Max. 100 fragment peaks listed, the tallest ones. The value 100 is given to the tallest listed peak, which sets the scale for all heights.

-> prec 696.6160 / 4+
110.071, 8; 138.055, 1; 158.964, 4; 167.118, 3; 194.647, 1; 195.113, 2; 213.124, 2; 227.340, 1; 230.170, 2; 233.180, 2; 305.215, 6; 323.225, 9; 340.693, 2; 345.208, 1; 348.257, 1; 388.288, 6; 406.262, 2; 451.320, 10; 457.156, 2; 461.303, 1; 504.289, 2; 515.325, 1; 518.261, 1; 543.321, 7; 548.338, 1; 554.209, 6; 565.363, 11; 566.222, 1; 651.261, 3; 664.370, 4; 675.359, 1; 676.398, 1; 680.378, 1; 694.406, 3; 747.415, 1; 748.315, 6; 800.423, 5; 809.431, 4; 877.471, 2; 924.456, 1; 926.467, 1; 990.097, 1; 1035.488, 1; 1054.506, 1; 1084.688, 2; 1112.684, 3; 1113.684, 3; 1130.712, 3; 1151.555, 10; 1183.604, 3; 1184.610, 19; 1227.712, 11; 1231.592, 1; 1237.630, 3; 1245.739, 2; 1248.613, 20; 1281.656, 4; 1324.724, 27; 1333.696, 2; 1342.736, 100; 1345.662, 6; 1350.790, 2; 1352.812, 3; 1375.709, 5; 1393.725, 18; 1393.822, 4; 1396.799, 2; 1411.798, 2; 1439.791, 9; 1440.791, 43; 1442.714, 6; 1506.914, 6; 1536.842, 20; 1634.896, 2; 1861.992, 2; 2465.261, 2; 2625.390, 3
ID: [TMTpro]-THHK[TMTpro]DDPPPPEDDENK[TMTpro] - confident
Theoretical neutral mass: 2782.4344 Da
Precursor mass error: +0.2 ppm
Share of listed intensity explained: 54%
Backbone bonds with an ion: 13 of 15
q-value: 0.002
Observed mass: 2782.435 Da
Peak labels: 110.071 = Imm-H, 167.118 = int PP-CO, 195.113 = int PP, 305.215 = intact tag, 340.693 = b3++, 406.262 = b1+, 451.320 = y1+, 457.156 = int PEDD, 515.325 = a2+, 518.261 = int PPPPE, 543.321 = b2+, 548.338 = y2-NH3+, 554.209 = int PPEDD, 565.363 = y2+, 651.261 = int PPPEDD, 676.398 = y3-H2O+, 680.378 = b3+, 694.406 = y3+, 800.423 = int HK[TMTpro]DD, 809.431 = y4+, 924.456 = y5+, 1035.488 = y6-H2O+, 1084.688 = a4+, 1112.684 = b4+, 1113.684 = b4+ iso1, 1227.712 = b5+, 1324.724 = b6-H2O+, 1342.736 = b6+, 1411.798 = a7+, 1439.791 = b7+, 1536.842 = b8+

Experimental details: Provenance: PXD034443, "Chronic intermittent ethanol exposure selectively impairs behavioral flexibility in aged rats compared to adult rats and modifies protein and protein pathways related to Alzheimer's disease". Taxonomy: Rattus norvegicus. Digestion protease: trypsin. The peptides were measured on Q Exactive HF.